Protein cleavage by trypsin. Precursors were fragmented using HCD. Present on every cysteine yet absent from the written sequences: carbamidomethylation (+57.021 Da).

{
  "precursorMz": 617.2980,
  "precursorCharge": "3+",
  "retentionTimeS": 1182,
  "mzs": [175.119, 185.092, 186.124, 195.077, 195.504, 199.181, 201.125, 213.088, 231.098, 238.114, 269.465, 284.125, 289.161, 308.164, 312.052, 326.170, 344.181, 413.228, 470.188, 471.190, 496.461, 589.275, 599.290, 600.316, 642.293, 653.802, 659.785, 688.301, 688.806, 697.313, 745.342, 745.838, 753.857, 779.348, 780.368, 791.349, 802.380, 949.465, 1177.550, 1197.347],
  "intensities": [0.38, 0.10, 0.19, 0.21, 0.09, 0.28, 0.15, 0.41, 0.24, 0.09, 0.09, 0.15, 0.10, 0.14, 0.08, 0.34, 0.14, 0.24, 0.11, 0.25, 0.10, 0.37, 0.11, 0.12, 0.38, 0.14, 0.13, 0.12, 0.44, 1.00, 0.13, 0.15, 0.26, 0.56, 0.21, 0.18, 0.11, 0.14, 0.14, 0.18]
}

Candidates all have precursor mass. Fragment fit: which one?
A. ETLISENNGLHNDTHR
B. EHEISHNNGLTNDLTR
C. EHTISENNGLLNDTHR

The answer is A.

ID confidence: near certain, 99%
Peak identities: 175.119 y(1), 413.228 y(3), 642.293 y(5), 779.348 y(6), 949.465 y(8), 1177.550 y(10), 589.275 y(10) 2+, 653.802 y(11) 2+, 697.313 y(12) 2+, 753.857 y(13) 2+, 231.098 b(2), 344.181 b(3), 688.301 y(12)-H2O 2+, 688.806 y(12)-NH3 2+, 745.342 y(13)-NH3 2+, 213.088 b(2)-H2O, 326.170 b(3)-H2O, 201.125 internal-IS, 745.838 y(13)-NH3 2+ isotope